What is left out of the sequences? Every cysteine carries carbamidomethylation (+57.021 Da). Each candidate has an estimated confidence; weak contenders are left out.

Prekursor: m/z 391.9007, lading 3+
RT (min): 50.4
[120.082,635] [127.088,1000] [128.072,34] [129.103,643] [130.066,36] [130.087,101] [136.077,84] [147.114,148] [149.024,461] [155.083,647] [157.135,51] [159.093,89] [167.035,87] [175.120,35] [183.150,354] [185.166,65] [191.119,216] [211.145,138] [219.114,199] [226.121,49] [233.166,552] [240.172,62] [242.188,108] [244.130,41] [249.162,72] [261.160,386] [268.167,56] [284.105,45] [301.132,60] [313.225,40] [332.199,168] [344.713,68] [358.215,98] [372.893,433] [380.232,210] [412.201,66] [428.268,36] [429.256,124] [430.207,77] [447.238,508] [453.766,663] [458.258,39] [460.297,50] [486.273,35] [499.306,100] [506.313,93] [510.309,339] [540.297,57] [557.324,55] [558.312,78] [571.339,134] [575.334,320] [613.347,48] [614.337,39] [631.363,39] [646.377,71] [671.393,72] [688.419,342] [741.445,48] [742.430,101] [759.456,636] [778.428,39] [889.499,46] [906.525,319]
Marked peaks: [(147.11, "y1 +K"), (261.16, "y2 +N"), (447.24, "y3 +W"), (575.33, "y4 +K"), (688.42, "y5 +L"), (344.71, "y5++"), (759.46, "y6 +A"), (380.23, "y6++"), (906.53, "y7 +F"), (453.77, "y7++"), (510.31, "y8++ +I"), (372.89, "y9+++ +P"), (155.08, "b2 +GP"), (268.17, "b3 +I"), (486.27, "b5 +FA"), (129.10, "y1-H2O"), (130.09, "y1-NH3"), (244.13, "y2-NH3"), (430.21, "y3-NH3"), (557.32, "y4-H2O"), (558.31, "y4-NH3"), (671.39, "y5-NH3"), (742.43, "y6-NH3"), (889.50, "y7-NH3"), (127.09, "a2"), (240.17, "a3"), (183.15, "internal PI-CO"), (191.12, "internal FA-CO"), (211.15, "internal PI"), (219.11, "internal FA"), (242.19, "internal LK"), (301.13, "internal WN"), (313.23, "internal ALK"), (332.20, "internal IFA"), (358.22, "internal PIF"), (428.27, "internal LKW"), (429.26, "internal PIFA"), (460.30, "internal FALK"), (499.31, "internal ALKW"), (120.08, "Imm-F"), (159.09, "Imm-W")]
Proposed sequence: GPIFALKWNK
Match probability: 99%
Modified residues: none | Elemental formula: C58H88N14O12 | Theoretical neutral mass: 1172.6706 Da | Order taken from the database: none

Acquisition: The sample analysed here came from Homo sapiens. Cleaved with trypsin. Fragmentation method: HCD.